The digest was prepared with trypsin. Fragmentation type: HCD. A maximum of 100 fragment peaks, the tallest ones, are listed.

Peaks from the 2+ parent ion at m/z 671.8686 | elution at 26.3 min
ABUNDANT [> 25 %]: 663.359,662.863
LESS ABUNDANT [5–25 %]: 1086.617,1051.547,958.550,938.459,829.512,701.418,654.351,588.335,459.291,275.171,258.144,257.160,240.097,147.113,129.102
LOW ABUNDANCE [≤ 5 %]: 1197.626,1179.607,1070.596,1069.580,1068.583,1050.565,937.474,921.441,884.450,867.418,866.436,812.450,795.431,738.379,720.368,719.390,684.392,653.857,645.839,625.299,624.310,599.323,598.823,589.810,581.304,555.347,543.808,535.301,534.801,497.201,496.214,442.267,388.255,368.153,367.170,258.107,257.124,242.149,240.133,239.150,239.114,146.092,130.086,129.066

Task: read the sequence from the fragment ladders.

Taking the precursor at m/z 671.8686 with its charge of 2+, we get a neutral mass of 1341.723 Da.

y ladder, starting at 19.018 for water plus a proton, read from the C-terminus:
y1 147.113: +128.095 = K
y2 275.171: +128.058 = Q
y3 388.255: +113.084 = L/I
y4 459.291: +71.036 = A
y5 588.335: +129.044 = E
y6 701.418: +113.083 = L/I
y7 829.512: +128.094 = K
y8 958.550: +129.038 = E
y9 1086.617: +128.067 = Q
End of the y ladder to MH+: 256.11 = maybe Q + Q

b series, read from the N-terminus, starting from a proton (1.007):
b2 257.124: +256.117 = maybe Q + Q
b? 884.450: +627.326 = an unread stretch
b? 1068.583: +184.133 = a gap consistent with A + L/I
Delta (MH+ - H2O - last b): 256.14 = a gap consistent with K + Q, or Q + Q

That gives [gap 256.117]QEKLEALQK; these steps do not settle the rest. Read L as L or I.

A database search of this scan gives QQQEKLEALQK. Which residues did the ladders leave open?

256.117: QQ, 256.117 by calculation
The whole peptide comes to 1341.725 Da, against 1341.723 measured.

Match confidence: firm, 99%
Annotation: y1 (147.11); y2 (275.17); y3 (388.26); y4 (459.29); y5 (588.34); y6 (701.42); y7 (829.51); y8 (958.55); y9 (1086.62); y9²⁺ (543.81); b2 (257.12); b7 (884.45); b9 (1068.58); b10²⁺ (598.82); y1-H2O (129.10); y1-NH3 (130.09); y2-H2O (257.16); y2-NH3 (258.14); y4-NH3 (442.27); y6-NH3 (684.39); y9-NH3 (1069.58); y9-H2O²⁺ (534.80); y9-NH3²⁺ (535.30); y10-NH3²⁺ (599.32); b2-H2O (239.11); b2-NH3 (240.10); b3-H2O (367.17); b3-NH3 (368.15); b4-H2O (496.21); b4-NH3 (497.20); b5-H2O (624.31); b5-NH3 (625.30); b6-NH3 (738.38); b7-H2O (866.44); b7-NH3 (867.42); b8-H2O (937.47); b8-NH3 (938.46); b9-H2O (1050.57); b9-NH3 (1051.55); b10-NH3 (1179.61); b10-H2O²⁺ (589.81); p-H2O²⁺ (662.86); p-NH3²⁺ (663.36); internal-LQ (242.15); internal-QE (258.11)